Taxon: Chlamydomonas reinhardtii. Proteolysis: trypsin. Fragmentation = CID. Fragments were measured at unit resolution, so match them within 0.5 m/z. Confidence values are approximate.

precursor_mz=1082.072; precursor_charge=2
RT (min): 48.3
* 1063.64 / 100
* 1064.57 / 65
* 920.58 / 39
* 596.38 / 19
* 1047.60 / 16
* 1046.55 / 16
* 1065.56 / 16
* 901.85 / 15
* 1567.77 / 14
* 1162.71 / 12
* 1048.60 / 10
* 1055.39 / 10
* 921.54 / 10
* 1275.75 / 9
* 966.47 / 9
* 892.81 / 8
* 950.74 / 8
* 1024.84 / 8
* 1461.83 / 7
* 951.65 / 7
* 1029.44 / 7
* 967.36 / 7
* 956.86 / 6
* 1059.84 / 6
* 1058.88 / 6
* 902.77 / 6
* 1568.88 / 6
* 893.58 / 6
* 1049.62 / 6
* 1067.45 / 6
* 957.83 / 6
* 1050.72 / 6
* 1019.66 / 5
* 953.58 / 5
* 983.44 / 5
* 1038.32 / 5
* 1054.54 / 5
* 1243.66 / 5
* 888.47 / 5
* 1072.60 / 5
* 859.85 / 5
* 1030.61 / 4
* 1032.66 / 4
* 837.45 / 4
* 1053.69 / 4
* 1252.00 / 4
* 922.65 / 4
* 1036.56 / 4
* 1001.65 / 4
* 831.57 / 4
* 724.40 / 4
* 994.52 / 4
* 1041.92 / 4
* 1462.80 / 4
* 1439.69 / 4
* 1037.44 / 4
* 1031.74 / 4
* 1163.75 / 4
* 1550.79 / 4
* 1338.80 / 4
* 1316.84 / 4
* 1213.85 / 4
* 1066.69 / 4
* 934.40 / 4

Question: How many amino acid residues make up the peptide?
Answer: 20 residues in total.

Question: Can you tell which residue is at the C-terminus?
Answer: Arginine, written R.

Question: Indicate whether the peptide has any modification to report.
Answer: No, none.

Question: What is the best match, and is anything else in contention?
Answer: LMAEGAEWLNKPVQPPGLGR (near certain)

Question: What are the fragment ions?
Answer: y9 = 920.58 | y6 = 596.38 | b14 = 1567.77 | y11 = 1162.71 | y10 = 1048.60 | y9 13C = 921.54 | y12 = 1275.75 | b18 2+ = 966.47 | y13 = 1461.83 | b14 13C = 1568.88 | y10 13C = 1049.62 | b9-H2O = 983.44 | b11 = 1243.66 | b8 = 888.47 | y15 2+ = 831.57 | y7 = 724.40 | y13 13C = 1462.80 | b13 = 1439.69 | y11 13C = 1163.75 | b14-NH3 = 1550.79

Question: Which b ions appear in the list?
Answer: b8, b11, b13, b14 and b18.

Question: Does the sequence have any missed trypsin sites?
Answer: No, none.

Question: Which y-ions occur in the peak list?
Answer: y6, y7, y9, y10, y11, y12, y13 and y15.